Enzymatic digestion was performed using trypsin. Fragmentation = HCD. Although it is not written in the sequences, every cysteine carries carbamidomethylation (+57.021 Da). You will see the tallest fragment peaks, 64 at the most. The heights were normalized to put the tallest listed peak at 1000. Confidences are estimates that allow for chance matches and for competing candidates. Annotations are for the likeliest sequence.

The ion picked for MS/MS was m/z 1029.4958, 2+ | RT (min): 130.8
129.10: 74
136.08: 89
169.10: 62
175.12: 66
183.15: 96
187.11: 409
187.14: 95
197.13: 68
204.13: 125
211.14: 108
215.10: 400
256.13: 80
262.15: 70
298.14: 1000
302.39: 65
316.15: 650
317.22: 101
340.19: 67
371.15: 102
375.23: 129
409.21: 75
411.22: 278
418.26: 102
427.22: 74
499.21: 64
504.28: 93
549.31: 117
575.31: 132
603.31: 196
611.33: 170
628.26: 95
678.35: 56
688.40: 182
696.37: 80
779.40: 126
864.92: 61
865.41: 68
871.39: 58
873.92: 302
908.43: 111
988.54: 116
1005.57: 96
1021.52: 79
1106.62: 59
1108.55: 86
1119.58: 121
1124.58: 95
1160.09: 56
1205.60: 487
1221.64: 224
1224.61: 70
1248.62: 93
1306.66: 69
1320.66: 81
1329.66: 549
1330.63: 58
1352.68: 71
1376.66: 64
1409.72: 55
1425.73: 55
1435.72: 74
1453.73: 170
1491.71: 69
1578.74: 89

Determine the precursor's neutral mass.
2056.977 Da, from (m/z − 1.00728) × 2.

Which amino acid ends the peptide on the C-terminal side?
The residue is arginine (R).

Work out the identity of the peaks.
y(1) +R (175.12), y(2) +S (262.15), y(3) +L (375.23), y(4) +E (504.28), y(5) +A (575.31), y(6) +L (688.40), y(9) +NSV (988.54), y(10) +M (1119.58), y(11) +E (1248.62), y(13) +DQ (1491.71), y(14) +S (1578.74), y(16)++ +PA (873.92), b(4) (409.21), y(16)-H2O++ (864.92), y(16)-NH3++ (865.41)

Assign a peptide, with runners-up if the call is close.
[Gln->pyro-Glu]-QTVPASDQEMNSVLAELSR
Conf.: 0.99
Alternatives: none
Probably co-isolated: DVTLPLEAERPLVTDMTPSLETEMTLGK (3+), giving y(2) (204.13), b(2) (215.10), b(3) (316.15), y(3) (317.22), y(4) (418.26), y(5) (549.31), y(6) (678.35), y(7) (779.40), y(8) (908.43), y(9) (1021.52), y(10) (1108.55), b(10) (1124.58), y(11) (1205.60), b(11) (1221.64), y(12) (1306.66)